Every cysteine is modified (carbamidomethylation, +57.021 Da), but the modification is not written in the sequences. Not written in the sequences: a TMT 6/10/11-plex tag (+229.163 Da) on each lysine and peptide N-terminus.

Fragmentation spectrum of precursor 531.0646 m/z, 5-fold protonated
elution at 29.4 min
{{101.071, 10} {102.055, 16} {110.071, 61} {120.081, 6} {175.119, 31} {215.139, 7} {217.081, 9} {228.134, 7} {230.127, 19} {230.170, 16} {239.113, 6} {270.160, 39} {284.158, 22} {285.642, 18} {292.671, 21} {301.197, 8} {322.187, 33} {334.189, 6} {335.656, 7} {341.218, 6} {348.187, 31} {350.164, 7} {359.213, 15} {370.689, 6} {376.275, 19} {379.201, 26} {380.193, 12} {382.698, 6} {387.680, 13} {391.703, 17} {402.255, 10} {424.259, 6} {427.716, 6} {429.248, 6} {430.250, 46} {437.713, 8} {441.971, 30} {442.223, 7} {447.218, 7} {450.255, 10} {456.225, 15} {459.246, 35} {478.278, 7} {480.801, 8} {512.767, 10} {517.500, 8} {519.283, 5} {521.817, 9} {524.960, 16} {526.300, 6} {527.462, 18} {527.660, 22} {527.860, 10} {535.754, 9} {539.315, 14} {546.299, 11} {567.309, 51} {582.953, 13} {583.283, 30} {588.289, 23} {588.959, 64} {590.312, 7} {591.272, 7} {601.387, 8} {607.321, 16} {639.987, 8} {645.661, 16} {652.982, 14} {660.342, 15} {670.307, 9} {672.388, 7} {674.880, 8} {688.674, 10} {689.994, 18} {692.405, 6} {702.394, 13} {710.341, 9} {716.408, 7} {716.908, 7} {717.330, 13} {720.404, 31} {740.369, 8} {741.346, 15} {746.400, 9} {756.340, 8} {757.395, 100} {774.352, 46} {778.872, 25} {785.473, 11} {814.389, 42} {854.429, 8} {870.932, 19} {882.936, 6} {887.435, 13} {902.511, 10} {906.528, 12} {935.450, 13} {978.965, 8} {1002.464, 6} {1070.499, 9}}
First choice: EAHQSEIAHRFNDLGEEHFR
Probability correct: 99%
Modifications: only the fixed ones
Elemental formula: C112[13C]4H172N35[15N]O36
Matched intensity: 56%
Bond coverage: 17 of 19
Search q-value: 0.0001
Protein: Albumin (ALB, P49064)
Protein positions: 25-44
Precursor neutral mass: 2650.287 Da
Ions assigned:
ion	m/z
immonium Q	101.071
immonium E	102.055
immonium H	110.071
immonium F	120.081
y1	175.119
internal-SE	217.081
y3²⁺	230.127
tag ion	230.170
b3²⁺	284.158
y4-H2O²⁺	285.642
y2	322.187
b4²⁺	348.187
y5-H2O²⁺	350.164
b1	359.213
b5-H2O²⁺	382.698
y6²⁺	387.680
b5²⁺	391.703
a2	402.255
b2	430.250
y3-NH3	442.223
b6-H2O²⁺	447.218
b6²⁺	456.225
y3	459.246
b7²⁺	512.767
precursor-H2O⁵⁺	527.462
precursor-NH3⁵⁺	527.660
precursor-NH3⁵⁺ iso1	527.860
a3	539.315
b3	567.309
y4	588.289
b13³⁺	588.959
b15³⁺	645.661
y16³⁺	652.982
b16³⁺	688.674
y11²⁺	710.341
y5	717.330
y6-H2O	756.340
y6	774.352
y12²⁺	778.872
y13²⁺	814.389
y14²⁺	870.932
b13²⁺	882.936
y7	887.435
y15²⁺	935.450
y16²⁺	978.965
y8	1002.464

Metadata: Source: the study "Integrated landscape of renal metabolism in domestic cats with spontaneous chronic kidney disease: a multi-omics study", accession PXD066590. Taxonomy: Felis catus. The sample: material: kidney medulla. The proteins underwent trypsin digestion. Acquisition instrument: Orbitrap Fusion Lumos.